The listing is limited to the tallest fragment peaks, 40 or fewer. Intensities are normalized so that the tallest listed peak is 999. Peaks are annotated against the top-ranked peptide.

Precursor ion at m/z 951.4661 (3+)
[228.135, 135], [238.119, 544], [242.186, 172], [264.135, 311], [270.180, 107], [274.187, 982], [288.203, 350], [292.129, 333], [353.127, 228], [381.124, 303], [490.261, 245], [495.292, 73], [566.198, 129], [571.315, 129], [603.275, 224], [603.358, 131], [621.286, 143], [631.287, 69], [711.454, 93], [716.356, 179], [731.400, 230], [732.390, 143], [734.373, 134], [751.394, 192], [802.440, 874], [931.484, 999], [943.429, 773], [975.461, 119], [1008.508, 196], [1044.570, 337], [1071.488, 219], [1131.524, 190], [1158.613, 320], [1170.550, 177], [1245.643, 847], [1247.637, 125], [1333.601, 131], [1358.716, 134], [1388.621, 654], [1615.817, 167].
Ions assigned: y2 = 288.203, y5 = 571.315, y8 = 943.429, y9 = 1071.488, y10 = 1170.550, y11 = 1333.601, b2 = 292.129, b5 = 621.286, b6 = 734.373, b5-18 = 603.275, b6-18 = 716.356, a2 = 264.135, AVV internal = 270.180, PAVVQ internal = 495.292
Suggested sequence: [Carbamidomethyl]-AYLDTLPAVVQAGYYVQPDC[Carbamidomethyl]PADLR
Estimated confidence: outside chance
Measured neutral mass: 2851.376 Da

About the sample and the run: This sample is of Verticillium dahliae JR2 origin. Experimental condition: strain: JR2; material: mycelium; medium: simulated xylem medium; time: 2 days; extract: GFP pull-down eluate. Digested with trypsin. The instrument was Q Exactive HF. Note that fragments of known charge are reported as if singly charged.